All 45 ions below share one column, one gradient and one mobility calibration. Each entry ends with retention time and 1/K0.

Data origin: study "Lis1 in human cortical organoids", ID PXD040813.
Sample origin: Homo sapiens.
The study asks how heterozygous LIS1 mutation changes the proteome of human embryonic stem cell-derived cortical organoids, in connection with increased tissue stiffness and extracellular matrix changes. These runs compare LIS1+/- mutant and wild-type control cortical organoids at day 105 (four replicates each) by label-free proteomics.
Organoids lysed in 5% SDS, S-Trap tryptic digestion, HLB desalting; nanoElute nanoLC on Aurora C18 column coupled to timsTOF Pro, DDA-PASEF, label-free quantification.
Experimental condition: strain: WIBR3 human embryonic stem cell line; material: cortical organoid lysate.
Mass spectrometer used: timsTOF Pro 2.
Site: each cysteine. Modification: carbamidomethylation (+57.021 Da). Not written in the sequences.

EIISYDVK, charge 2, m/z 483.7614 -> 1/K0 0.794, RT 33.0 min
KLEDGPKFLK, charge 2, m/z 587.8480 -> 1/K0 0.870, RT 22.2 min
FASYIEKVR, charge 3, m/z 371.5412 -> 1/K0 0.727, RT 26.5 min
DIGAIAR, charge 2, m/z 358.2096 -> 1/K0 0.698, RT 18.4 min
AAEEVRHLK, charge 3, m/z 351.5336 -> 1/K0 0.659, RT 3.4 min
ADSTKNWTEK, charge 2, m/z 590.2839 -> 1/K0 0.857, RT 4.4 min
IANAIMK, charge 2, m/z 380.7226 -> 1/K0 0.695, RT 15.4 min
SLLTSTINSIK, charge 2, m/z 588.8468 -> 1/K0 0.885, RT 54.4 min
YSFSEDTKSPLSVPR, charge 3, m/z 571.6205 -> 1/K0 0.779, RT 43.9 min
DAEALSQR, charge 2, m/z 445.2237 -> 1/K0 0.761, RT 8.2 min
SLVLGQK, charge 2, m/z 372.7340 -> 1/K0 0.705, RT 15.9 min
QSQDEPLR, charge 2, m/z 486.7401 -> 1/K0 0.804, RT 7.5 min
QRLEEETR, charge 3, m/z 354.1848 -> 1/K0 0.676, RT 3.4 min
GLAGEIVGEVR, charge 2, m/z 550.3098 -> 1/K0 0.845, RT 45.8 min
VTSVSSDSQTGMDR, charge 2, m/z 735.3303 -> 1/K0 0.932, RT 13.6 min
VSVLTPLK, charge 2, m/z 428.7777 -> 1/K0 0.761, RT 38.0 min
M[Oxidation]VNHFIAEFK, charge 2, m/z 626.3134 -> 1/K0 0.911, RT 35.4 min
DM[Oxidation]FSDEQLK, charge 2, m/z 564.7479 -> 1/K0 0.818, RT 43.1 min
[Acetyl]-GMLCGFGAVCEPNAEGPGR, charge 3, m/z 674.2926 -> 1/K0 0.835, RT 64.2 min
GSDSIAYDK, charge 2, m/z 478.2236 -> 1/K0 0.778, RT 10.2 min
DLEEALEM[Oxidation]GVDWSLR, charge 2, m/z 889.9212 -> 1/K0 1.035, RT 84.6 min
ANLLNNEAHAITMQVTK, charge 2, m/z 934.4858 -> 1/K0 1.098, RT 50.3 min
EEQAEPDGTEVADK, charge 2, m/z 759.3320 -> 1/K0 0.930, RT 14.7 min
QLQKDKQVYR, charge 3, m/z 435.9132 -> 1/K0 0.699, RT 3.8 min
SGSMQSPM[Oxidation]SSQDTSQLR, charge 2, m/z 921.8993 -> 1/K0 1.040, RT 18.7 min
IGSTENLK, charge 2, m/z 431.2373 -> 1/K0 0.734, RT 9.2 min
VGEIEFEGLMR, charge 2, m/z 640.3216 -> 1/K0 0.878, RT 58.9 min
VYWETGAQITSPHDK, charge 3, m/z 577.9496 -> 1/K0 0.828, RT 36.6 min
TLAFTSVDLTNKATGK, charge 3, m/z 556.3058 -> 1/K0 0.804, RT 45.9 min
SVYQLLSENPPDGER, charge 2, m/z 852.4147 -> 1/K0 1.021, RT 51.2 min
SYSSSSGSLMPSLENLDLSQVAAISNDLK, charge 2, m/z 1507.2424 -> 1/K0 1.379, RT 94.1 min
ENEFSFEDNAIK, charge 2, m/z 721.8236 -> 1/K0 0.944, RT 47.5 min
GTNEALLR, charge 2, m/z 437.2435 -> 1/K0 0.753, RT 15.1 min
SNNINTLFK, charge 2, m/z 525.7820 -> 1/K0 0.818, RT 36.2 min
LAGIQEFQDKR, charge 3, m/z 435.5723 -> 1/K0 0.714, RT 27.9 min
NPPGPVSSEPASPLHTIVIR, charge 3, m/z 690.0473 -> 1/K0 0.843, RT 50.2 min
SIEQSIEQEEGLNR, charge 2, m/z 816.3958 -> 1/K0 0.992, RT 43.9 min
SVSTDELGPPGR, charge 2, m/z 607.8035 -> 1/K0 0.852, RT 26.1 min
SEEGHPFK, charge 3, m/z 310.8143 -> 1/K0 0.653, RT 1.9 min
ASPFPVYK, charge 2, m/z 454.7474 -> 1/K0 0.772, RT 33.0 min
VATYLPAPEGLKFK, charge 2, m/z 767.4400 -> 1/K0 1.039, RT 52.4 min
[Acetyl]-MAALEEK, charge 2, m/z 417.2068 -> 1/K0 0.773, RT 19.1 min
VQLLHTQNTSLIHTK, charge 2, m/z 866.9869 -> 1/K0 1.052, RT 31.9 min
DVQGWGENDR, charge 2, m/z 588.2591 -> 1/K0 0.844, RT 21.1 min
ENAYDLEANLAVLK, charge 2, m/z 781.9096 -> 1/K0 1.008, RT 63.9 min